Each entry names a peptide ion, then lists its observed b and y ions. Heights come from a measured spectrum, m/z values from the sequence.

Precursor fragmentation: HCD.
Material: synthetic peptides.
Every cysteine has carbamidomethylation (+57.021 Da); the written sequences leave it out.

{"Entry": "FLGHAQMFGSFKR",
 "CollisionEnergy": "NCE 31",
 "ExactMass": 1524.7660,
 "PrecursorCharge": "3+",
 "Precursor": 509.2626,
 "ms2": [[175.12, 23, "y(1)"], [225.64, 1, "y(3)^2"], [261.16, 12, "b(2)"], [269.16, 8, "y(4)^2"], [297.67, 12, "y(5)^2"], [303.21, 7, "y(2)"], [318.18, 2, "b(3)"], [327.67, 5, "b(6)^2"], [371.21, 9, "y(6)^2"], [393.19, 1, "b(7)^2"], [436.73, 5, "y(7)^2"], [450.28, 12, "y(3)"], [455.24, 5, "b(4)"], [500.76, 3, "y(8)^2"], [526.28, 5, "b(5)"], [537.31, 18, "y(4)"], [594.34, 100, "y(5)"], [604.80, 14, "y(10)^2"], [633.31, 73, "y(11)^2"], [654.34, 30, "b(6)"], [689.86, 25, "y(12)^2"], [741.40, 47, "y(6)"], [785.38, 25, "b(7)"], [872.44, 21, "y(7)"], [1000.50, 15, "y(8)"], [1071.54, 21, "y(9)"]]}

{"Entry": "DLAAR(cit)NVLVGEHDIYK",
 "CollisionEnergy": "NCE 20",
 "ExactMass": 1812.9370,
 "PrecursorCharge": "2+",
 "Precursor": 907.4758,
 "ms2": [[300.16, 23, "b(3)"], [310.18, 24, "y(2)"], [371.19, 24, "b(4)"], [423.26, 10, "y(3)"], [675.35, 7, "y(5)"], [741.39, 32, "b(7)"], [757.90, 44, "y(13)^2"], [793.42, 31, "y(14)^2"], [834.42, 8, "b(15)^2"], [849.96, 10, "y(15)^2"], [854.47, 8, "b(8)"], [861.41, 100, "y(7)"], [953.54, 34, "b(9)"], [960.48, 36, "y(8)"], [1073.56, 60, "y(9)"], [1172.63, 11, "y(10)"], [1286.67, 57, "y(11)"], [1504.78, 22, "b(14)"]]}

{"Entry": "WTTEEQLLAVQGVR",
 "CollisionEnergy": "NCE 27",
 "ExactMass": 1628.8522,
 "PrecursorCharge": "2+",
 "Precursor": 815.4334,
 "ms2": [[175.12, 13, "y(1)"], [274.19, 4, "y(2)"], [288.13, 26, "b(2)"], [331.21, 28, "y(3)"], [389.18, 3, "b(3)"], [459.27, 49, "y(4)"], [518.22, 8, "b(4)"], [556.82, 1, "y(10)^2"], [558.34, 50, "y(5)"], [629.37, 100, "y(6)"], [647.27, 9, "b(5)"], [671.87, 2, "y(12)^2"], [722.39, 2, "y(13)^2"], [742.46, 89, "y(7)"], [775.33, 7, "b(6)"], [855.54, 53, "y(8)"], [888.41, 10, "b(7)"], [983.60, 45, "y(9)"], [1001.49, 6, "b(8)"], [1072.53, 4, "b(9)"], [1112.64, 35, "y(10)"], [1171.60, 3, "b(10)"], [1241.68, 20, "y(11)"], [1342.73, 40, "y(12)"], [1443.78, 9, "y(13)"]]}

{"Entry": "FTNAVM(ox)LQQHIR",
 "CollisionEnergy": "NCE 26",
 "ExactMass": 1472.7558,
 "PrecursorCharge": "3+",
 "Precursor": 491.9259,
 "ms2": [[175.12, 10, "y(1)"], [249.12, 25, "b(2)"], [288.20, 7, "y(2)"], [363.17, 4, "b(3)"], [397.74, 3, "y(6)^2"], [425.26, 8, "y(3)"], [434.20, 4, "b(4)"], [471.25, 21, "y(7)^2"], [520.79, 34, "y(8)^2"], [533.27, 1, "b(5)"], [553.32, 13, "y(4)"], [556.31, 31, "y(9)^2"], [613.33, 100, "y(10)^2"], [663.85, 45, "y(11)^2"], [681.38, 12, "y(5)"], [794.46, 13, "y(6)"], [941.50, 13, "y(7)"], [1040.57, 3, "y(8)"]]}

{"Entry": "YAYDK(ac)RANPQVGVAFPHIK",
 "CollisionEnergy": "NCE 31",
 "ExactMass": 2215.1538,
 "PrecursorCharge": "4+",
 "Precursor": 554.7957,
 "ms2": [[147.11, 11, "y(1)"], [235.11, 31, "b(2)"], [247.66, 8, "y(4)^2"], [260.20, 9, "y(2)"], [321.19, 10, "y(5)^2"], [356.71, 6, "y(6)^2"], [374.52, 5, "b(9)^3"], [397.26, 16, "y(3)"], [398.17, 2, "b(3)"], [406.24, 2, "y(7)^2"], [417.20, 8, "b(10)^3"], [494.31, 100, "y(4)"], [512.75, 36, "b(8)^2"], [561.27, 11, "b(9)^2"], [596.85, 6, "y(11)^2"], [625.30, 37, "b(10)^2"], [641.38, 32, "y(5)"], [674.84, 11, "b(11)^2"], [703.35, 26, "b(12)^2"], [712.41, 90, "y(6)"], [752.88, 6, "b(13)^2"], [788.40, 2, "b(14)^2"], [811.48, 21, "y(7)"], [868.50, 76, "y(8)"], [910.00, 3, "y(16)^2"], [910.46, 7, "b(16)^2"], [967.57, 27, "y(9)"], [1024.48, 39, "b(8)"]]}

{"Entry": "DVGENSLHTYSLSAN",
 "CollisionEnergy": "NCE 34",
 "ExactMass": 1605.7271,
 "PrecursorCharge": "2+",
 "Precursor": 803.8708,
 "ms2": [[133.06, 100, "y(1)"], [204.10, 36, "y(2)"], [215.10, 34, "b(2)"], [272.12, 15, "b(3)"], [291.13, 16, "y(3)"], [401.17, 6, "b(4)"], [404.21, 2, "y(4)"], [491.25, 2, "y(5)"], [602.27, 6, "b(11)^2"], [715.33, 3, "b(7)"], [852.38, 14, "b(8)"], [892.42, 2, "y(8)"], [953.43, 14, "b(9)"], [1116.50, 9, "b(10)"], [1203.53, 12, "b(11)"], [1206.57, 1, "y(11)"], [1316.61, 2, "b(12)"]]}

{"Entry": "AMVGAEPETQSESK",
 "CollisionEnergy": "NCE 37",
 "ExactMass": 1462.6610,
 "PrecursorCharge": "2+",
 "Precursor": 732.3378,
 "ms2": [[147.11, 3, "y(1)"], [203.08, 59, "b(2)"], [234.14, 15, "y(2)"], [359.17, 3, "b(4)"], [363.19, 3, "y(3)"], [430.21, 4, "b(5)"], [450.22, 19, "y(4)"], [453.21, 12, "y(8)^2"], [578.28, 8, "y(5)"], [679.33, 29, "y(6)"], [808.37, 8, "y(7)"], [905.42, 100, "y(8)"], [1034.46, 12, "y(9)"], [1105.50, 7, "y(10)"], [1162.52, 23, "y(11)"], [1261.59, 4, "y(12)"]]}

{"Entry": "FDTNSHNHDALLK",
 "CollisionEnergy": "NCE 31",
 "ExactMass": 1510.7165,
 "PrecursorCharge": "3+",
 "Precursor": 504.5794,
 "ms2": [[147.11, 48, "y(1)"], [260.20, 37, "y(2)"], [263.10, 40, "b(2)"], [364.15, 3, "b(3)"], [373.28, 6, "y(3)"], [405.73, 4, "y(7)^2"], [444.32, 18, "y(4)"], [474.26, 14, "y(8)^2"], [517.77, 25, "y(9)^2"], [534.71, 11, "b(9)^2"], [559.34, 12, "y(5)"], [570.23, 17, "b(10)^2"], [574.79, 23, "y(10)^2"], [625.32, 93, "y(11)^2"], [626.77, 7, "b(11)^2"], [682.83, 100, "y(12)^2"], [696.40, 13, "y(6)"], [810.45, 20, "y(7)"], [947.51, 9, "y(8)"], [1034.54, 5, "y(9)"]]}

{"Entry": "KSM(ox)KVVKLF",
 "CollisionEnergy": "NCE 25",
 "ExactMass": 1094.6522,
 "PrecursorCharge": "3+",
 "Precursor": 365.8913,
 "ms2": [[166.09, 58, "y(1)"], [253.67, 2, "y(4)^2"], [279.17, 19, "y(2)"], [295.67, 12, "b(5)^2"], [303.20, 21, "y(5)^2"], [363.17, 16, "b(3)"], [367.25, 7, "y(6)^2"], [407.27, 33, "y(3)"], [409.25, 9, "b(7)^2"], [440.77, 6, "y(7)^2"], [465.79, 14, "b(8)^2"], [484.29, 100, "y(8)^2"], [491.26, 27, "b(4)"], [506.33, 88, "y(4)"], [590.33, 3, "b(5)"], [605.40, 22, "y(5)"], [689.40, 8, "b(6)"], [733.50, 12, "y(6)"]]}

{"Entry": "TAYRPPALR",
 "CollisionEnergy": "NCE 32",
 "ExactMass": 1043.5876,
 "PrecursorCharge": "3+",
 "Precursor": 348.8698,
 "ms2": [[173.09, 10, "b(2)"], [175.12, 45, "y(1)"], [228.65, 3, "y(4)^2"], [277.18, 20, "y(5)^2"], [288.20, 4, "y(2)"], [355.23, 9, "y(6)^2"], [359.24, 4, "y(3)"], [436.76, 73, "y(7)^2"], [456.29, 26, "y(4)"], [472.28, 72, "y(8)^2"], [492.26, 1, "b(4)"], [553.35, 100, "y(5)"]]}

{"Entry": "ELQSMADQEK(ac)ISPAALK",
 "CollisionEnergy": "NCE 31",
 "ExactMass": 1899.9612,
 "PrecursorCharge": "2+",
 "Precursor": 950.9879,
 "ms2": [[147.11, 8, "y(1)"], [243.13, 5, "b(2)"], [260.20, 11, "y(2)"], [331.23, 11, "y(3)"], [371.19, 18, "b(3)"], [458.22, 6, "b(4)"], [499.32, 87, "y(5)"], [586.36, 100, "y(6)"], [699.44, 36, "y(7)"], [869.55, 30, "y(8)"], [998.59, 37, "y(9)"], [1126.65, 22, "y(10)"], [1241.67, 50, "y(11)"], [1312.71, 70, "y(12)"], [1443.75, 18, "y(13)"], [1530.78, 32, "y(14)"]]}

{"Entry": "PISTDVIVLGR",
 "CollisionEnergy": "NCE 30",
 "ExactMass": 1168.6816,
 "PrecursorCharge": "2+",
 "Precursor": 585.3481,
 "ms2": [[175.12, 2, "y(1)"], [211.14, 29, "b(2)"], [232.14, 4, "y(2)"], [298.18, 9, "b(3)"], [345.22, 4, "y(3)"], [399.22, 2, "b(4)"], [444.29, 7, "y(4)"], [514.25, 6, "b(5)"], [557.38, 12, "y(5)"], [613.32, 3, "b(6)"], [656.45, 13, "y(6)"], [726.40, 1, "b(7)"], [771.47, 12, "y(7)"], [872.52, 15, "y(8)"], [959.55, 100, "y(9)"], [1072.64, 14, "y(10)"]]}